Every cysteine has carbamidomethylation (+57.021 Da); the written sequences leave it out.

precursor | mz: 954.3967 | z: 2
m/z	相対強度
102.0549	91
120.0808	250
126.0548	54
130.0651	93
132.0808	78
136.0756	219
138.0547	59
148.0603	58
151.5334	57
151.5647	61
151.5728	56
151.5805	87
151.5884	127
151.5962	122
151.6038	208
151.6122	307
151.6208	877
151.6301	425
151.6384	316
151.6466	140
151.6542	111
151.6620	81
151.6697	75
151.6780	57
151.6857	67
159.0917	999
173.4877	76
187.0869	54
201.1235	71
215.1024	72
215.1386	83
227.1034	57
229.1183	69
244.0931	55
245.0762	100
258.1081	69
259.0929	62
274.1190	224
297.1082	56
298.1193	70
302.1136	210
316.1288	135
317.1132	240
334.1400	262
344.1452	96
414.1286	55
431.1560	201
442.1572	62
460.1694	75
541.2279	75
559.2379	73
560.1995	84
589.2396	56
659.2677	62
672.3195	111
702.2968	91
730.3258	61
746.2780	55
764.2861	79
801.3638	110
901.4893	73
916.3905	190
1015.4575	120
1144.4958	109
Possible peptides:
* VDASGELEDVEWEDWE	almost certain, 99%
Modifications: none; Chemical formula: C83H114N18O34; Theoretical neutral mass: 1906.7745 Da; Error: +2.3 ppm; Explained intensity: 33%; Bond coverage: 9 of 15; Source protein: BSD domain-containing protein 1 (BSDC1, Q9NW68); Precursor neutral mass: 1906.779 Da; Residues the ladder does not order: V1-D2, A3-E6, W12-D14
Annotation:
mz,ion
148.0603,y1
334.1400,y2
764.2861,y5
215.1024,b2
559.2379,b6
672.3195,b7
801.3638,b8
916.3905,b9
1015.4575,b10
1144.4958,b11
316.1288,y2-H2O
431.1560,y3-H2O
560.1995,y4-H2O
746.2780,y5-H2O
541.2279,b6-H2O
344.1452,int(EDV)
102.0549,E immonium
159.0917,W immonium

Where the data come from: The analysed material came from Homo sapiens. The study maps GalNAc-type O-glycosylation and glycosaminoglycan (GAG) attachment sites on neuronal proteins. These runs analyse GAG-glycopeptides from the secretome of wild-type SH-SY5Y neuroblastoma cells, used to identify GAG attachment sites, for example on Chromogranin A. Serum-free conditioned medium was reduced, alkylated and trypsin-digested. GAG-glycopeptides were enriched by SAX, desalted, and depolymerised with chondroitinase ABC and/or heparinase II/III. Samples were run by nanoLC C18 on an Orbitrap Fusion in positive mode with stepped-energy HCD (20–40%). Protease for the digest: trypsin. For these measurements the instrument was Orbitrap Fusion and fragmentation was done by HCD.